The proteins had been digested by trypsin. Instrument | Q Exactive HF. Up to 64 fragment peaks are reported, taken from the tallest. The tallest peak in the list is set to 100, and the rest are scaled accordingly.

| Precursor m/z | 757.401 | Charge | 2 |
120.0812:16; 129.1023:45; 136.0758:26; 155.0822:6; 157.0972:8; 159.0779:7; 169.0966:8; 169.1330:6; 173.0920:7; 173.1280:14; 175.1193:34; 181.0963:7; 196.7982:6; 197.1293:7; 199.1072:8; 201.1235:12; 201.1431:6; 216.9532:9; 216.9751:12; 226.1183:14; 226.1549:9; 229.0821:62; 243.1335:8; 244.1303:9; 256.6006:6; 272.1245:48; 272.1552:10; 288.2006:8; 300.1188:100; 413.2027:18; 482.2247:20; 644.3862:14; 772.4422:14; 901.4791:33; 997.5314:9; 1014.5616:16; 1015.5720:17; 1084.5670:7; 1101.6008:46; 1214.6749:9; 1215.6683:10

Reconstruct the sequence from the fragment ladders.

The precursor appears at m/z 757.401 with charge 2+; its neutral mass is 1512.787 Da.

y ladder from the C-terminus, baseline water + proton = 19.018:
y1 175.1193: +156.1015 = R
y2 288.2006: +113.0813 = L/I
y? 644.3862: +356.1856 = a gap (residues unknown)
y? 772.4422: +128.0560 = Q
y? 901.4791: +129.0369 = E
y? 1014.5616: +113.0825 = L/I
y? 1101.6008: +87.0392 = S
y? 1214.6749: +113.0741 = L/I
Intact peptide (MH+) less the final y ion: 299.12 = a gap (residues unknown)

b ladder from the N-terminus, baseline proton = 1.007:
b2 229.0821: +228.0748 = maybe M + P, or N + N; order not shown
b3 300.1188: +71.0367 = A
b4 413.2027: +113.0839 = L/I

So far the sequence reads (228.0748 Da)ALSLEQ(356.1856 Da)LR, with masses in place of the unread parts. Read L as L or I.

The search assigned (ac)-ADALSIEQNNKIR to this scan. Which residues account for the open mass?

(ac)-AD accounts for the 228.0748 gap (calc. 228.075).
NNK accounts for the 356.1856 gap (calc. 356.181).
Peptide mass: 1512.790 Da (calculated).

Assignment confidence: 99%
Assigned peaks: 173.1280 [internal-LS-CO], 175.1193 [y1+], 201.1235 [internal-LS], 229.0821 [b2+], 243.1335 [internal-IE], 272.1245 [a3+], 288.2006 [y2+], 300.1188 [b3+], 413.2027 [b4+], 482.2247 [b5-H2O+], 644.3862 [y5+], 772.4422 [y6+], 901.4791 [y7+], 997.5314 [y8-NH3+], 1014.5616 [y8+], 1015.5720 [y8+ isotope], 1084.5670 [y9-NH3+], 1101.6008 [y9+], 1214.6749 [y10+], 1215.6683 [y10+ isotope]